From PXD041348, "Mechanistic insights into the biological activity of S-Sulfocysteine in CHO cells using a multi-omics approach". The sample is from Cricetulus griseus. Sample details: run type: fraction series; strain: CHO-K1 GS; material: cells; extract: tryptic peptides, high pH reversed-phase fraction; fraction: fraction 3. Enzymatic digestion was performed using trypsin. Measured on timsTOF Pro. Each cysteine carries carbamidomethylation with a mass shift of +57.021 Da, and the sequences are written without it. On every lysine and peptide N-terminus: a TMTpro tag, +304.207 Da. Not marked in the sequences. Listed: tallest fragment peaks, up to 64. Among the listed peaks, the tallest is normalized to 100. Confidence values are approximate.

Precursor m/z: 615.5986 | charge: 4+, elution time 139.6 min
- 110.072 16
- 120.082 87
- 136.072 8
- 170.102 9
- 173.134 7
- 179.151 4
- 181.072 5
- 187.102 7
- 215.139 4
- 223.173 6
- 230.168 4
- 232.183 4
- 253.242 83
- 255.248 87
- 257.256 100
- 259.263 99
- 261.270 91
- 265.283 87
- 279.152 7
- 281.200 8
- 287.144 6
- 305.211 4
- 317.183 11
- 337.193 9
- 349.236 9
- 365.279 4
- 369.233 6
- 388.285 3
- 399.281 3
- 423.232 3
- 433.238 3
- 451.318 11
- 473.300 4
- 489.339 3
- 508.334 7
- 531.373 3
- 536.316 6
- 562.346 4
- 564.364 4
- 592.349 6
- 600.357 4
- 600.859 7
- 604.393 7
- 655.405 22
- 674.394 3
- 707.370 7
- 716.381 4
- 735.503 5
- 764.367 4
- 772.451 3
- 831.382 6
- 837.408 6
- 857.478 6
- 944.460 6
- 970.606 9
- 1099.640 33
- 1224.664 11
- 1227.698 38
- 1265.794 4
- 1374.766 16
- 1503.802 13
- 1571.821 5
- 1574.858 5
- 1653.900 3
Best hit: VRPAELEQFESTIGFK
Estimated probability: 0.90
Could also be: none in contention
Mods: only the fixed ones
Theoretical neutral mass: 2458.3717 Da
Intensity explained: 22%
Bonds covered: 7 of 15
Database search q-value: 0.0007
Precursor neutral mass: 2458.365 Da
Order not fixed by the main ion series: V1-L6, S11-I13, G14-F15
What each peak is:
- 120.082: imm(F)
- 305.211: whole tag
- 451.318: y1
- 655.405: y3
- 970.606: b6
- 1099.640: b7
- 1227.698: b8
- 1374.766: b9
- 1503.802: b10